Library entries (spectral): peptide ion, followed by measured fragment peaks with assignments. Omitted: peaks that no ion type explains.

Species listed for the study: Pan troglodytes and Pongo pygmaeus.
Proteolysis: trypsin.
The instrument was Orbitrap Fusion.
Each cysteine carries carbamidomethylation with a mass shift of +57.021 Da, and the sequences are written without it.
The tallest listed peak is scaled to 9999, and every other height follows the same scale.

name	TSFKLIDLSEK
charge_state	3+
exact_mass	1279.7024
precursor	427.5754
|| MZ || abundance || annotation ||
|| 147.11 || 732 || y1 ||
|| 258.15 || 762 || y2-H2O ||
|| 276.16 || 1914 || y2 ||
|| 308.17 || 619 || a3 ||
|| 577.34 || 8236 || b5 ||
|| 591.30 || 9999 || y5 ||
|| 686.37 || 715 || y6-H2O ||
|| 704.39 || 1264 || y6 ||
|| 1092.61 || 806 || y9 ||
END
Probability: 98%